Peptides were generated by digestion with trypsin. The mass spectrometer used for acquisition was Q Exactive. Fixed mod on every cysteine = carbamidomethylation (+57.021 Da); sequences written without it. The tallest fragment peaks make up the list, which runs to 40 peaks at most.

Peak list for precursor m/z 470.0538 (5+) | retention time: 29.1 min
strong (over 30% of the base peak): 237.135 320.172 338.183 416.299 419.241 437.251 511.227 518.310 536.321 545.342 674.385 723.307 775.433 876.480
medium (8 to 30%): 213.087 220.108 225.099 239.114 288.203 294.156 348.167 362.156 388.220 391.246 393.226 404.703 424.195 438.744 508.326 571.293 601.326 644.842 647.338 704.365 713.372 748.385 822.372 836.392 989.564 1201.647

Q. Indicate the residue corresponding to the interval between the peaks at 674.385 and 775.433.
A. Taking the difference yields 101.048, in agreement with threonine (T), residue mass 101.048.

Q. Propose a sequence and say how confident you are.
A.
* VHTVVVSAQHSPDITTEELRK, confident

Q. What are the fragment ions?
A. 213.087 = int PD, 225.099 = int HS, 237.135 = b2, 239.114 = int HT, 320.172 = b3-H2O, 338.183 = b3, 388.220 = y6++, 416.299 = y3, 419.241 = b4-H2O, 424.195 = int SAQH, 437.251 = b4, 438.744 = y7++, 508.326 = a5, 518.310 = b5-H2O, 536.321 = b5, 545.342 = y4, 571.293 = y15+++, 601.326 = y10++, 644.842 = y11++, 674.385 = y5, 704.365 = y12-H2O++, 713.372 = y12++, 775.433 = y6, 876.480 = y7, 989.564 = y8, 1201.647 = y10

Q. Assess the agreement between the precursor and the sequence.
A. The expected m/z is 470.0541, making the error -0.6 ppm.

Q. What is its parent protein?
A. S-adenosylmethionine synthase (FUG_LOCUS431796, A0A4U9FA55, Gibberella zeae), residues 176 to 196.

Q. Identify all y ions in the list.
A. y3, y4, y5, y6, y7, y8, y10, y11, y12 and y15.